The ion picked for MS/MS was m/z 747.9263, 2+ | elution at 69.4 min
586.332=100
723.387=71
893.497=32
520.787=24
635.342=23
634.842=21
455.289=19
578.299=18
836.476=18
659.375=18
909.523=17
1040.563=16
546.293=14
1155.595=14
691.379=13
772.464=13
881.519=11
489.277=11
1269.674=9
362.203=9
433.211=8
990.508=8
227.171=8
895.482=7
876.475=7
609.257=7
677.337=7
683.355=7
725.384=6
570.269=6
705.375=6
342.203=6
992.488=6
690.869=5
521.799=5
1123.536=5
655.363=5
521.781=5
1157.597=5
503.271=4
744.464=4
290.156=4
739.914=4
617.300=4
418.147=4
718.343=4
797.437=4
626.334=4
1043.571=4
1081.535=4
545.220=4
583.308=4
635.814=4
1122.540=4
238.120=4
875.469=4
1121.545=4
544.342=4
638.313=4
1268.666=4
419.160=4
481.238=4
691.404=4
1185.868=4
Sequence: ILLDFGIHPGLSGR
Confidence: 0.99
Modifications: none; Chemical formula: C69H111N19O18; Theoretical neutral mass: 1493.8354 Da; Matched intensity: 70%; Backbone bonds with an ion: 9 of 13; Neutral mass: 1493.838 Da; Residues the ladder does not order: G10-R14
Explained peaks: int. LLD (342.203), y7^2 (362.203), int. LDFG (433.211), b4 (455.289), y5 (489.277), y10^2 (520.787), y11^2 (578.299), y6 (586.332), y12-17^2 (626.334), y12^2 (634.842), y12^2 iso1 (635.342), b6 (659.375), y13^2 (691.379), y7-18 (705.375), y7 (723.387), a7 (744.464), b7 (772.464), y8 (836.476), y9-17 (876.475), y9 (893.497), b8 (909.523), y10 (1040.563), y11 (1155.595), y12 (1268.666)

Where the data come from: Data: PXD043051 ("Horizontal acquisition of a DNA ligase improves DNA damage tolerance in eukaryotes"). Organism(s): Adineta vaga. Sample details: material: whole animal soluble protein extract. The sample was digested using trypsin. Analysis was carried out on timsTOF Pro.